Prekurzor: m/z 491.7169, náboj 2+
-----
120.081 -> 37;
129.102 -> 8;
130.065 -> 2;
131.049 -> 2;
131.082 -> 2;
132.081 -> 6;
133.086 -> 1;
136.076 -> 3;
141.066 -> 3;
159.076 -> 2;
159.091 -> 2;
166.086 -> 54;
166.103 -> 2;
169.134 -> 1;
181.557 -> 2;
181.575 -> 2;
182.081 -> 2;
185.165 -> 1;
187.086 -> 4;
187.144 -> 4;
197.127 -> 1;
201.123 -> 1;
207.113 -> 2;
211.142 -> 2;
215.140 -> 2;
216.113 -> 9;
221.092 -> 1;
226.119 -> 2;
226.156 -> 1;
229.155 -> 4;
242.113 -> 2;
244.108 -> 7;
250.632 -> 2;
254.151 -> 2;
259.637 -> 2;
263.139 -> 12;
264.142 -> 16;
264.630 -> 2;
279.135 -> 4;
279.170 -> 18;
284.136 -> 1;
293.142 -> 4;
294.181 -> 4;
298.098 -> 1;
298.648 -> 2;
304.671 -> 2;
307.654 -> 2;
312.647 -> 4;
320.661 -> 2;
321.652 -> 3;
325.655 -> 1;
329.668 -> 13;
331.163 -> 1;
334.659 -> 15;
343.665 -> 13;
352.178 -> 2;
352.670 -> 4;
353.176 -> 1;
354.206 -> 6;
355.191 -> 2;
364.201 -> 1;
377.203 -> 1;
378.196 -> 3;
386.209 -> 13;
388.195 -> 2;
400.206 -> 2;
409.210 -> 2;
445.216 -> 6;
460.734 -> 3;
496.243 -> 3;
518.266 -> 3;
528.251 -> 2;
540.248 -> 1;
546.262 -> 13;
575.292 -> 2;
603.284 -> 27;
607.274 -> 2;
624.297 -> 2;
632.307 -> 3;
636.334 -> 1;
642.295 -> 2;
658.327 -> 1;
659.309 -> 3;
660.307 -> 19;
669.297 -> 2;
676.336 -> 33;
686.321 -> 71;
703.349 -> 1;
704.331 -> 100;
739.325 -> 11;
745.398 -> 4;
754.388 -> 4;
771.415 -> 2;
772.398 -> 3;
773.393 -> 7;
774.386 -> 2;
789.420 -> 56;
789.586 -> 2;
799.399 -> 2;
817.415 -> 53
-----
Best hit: GWDQSDKF, probability 99%
Error: +0.0 ppm; Matched intensity: 17%; Bond coverage: 6 of 7; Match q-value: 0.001; Protein match: Calcyclin-binding protein (CACYBP, Q9HB71); Organism: Homo sapiens; Stretches of unproven order: G1-W2
Peak labels: 120.081: immonium F | 159.091: immonium W | 166.086: y1 | 216.113: a2 | 244.108: b2 | 294.181: y2 | 409.210: y3 | 496.243: y4 | 607.274: y5-NH3 | 624.297: y5 | 739.325: y6

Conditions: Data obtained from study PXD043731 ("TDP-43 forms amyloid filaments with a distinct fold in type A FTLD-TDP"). The sample material stems from Homo sapiens. enzyme=chymotrypsin. How were the spectra acquired? On Orbitrap Eclipse, using HCD.